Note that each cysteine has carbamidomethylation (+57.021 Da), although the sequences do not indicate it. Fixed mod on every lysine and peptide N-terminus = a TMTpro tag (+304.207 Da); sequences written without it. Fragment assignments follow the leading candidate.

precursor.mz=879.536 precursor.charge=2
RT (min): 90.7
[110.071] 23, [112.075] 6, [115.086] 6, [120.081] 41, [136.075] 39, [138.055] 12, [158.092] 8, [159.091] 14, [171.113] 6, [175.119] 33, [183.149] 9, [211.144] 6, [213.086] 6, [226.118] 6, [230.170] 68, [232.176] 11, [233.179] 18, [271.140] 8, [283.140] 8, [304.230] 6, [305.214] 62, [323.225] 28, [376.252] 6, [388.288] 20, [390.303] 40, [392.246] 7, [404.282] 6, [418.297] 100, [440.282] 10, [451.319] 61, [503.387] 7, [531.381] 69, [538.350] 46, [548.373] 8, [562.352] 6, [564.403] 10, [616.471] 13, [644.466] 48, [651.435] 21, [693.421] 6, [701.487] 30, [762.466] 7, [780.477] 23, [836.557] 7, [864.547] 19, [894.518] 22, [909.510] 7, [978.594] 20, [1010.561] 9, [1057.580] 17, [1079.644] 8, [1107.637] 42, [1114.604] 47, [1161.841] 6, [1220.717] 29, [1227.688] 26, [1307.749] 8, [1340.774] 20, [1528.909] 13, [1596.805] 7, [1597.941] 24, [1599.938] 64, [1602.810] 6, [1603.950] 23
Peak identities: 451.319 y1+ +K; 538.350 y2+ +S; 651.435 y3+ +I; 780.477 y4+ +E; 894.518 y5+ +N; 1057.580 y6+ +Y; 1114.604 y7+ +G; 1227.688 y8+ +L; 1340.774 y9+ +L; 418.297 b1+ +L; 531.381 b2+ +L; 644.466 b3+ +L; 701.487 b4+ +G; 864.547 b5+ +Y; 978.594 b6+ +N; 1107.637 b7+ +E; 1220.717 b8+ +I; 1307.749 b9+ +S; 762.466 y4-H2O+; 390.303 a1+; 503.387 a2+; 616.471 a3+; 836.557 a5+; 1079.644 a7+; 171.113 internal-LG; 136.075 imm(Y); 305.214 cleaved tag
Likeliest peptide: LLLGYNEISK
Assignment confidence: 0.99
PTMs: only the fixed ones
Calculated mass: 1757.0584 Da
Share of listed intensity explained: 60%
Protein's organism: Homo sapiens

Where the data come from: The sample under study is from Homo sapiens. Protease used: trypsin. Peptides were fragmented with HCD and the spectra were recorded on Orbitrap Exploris 480.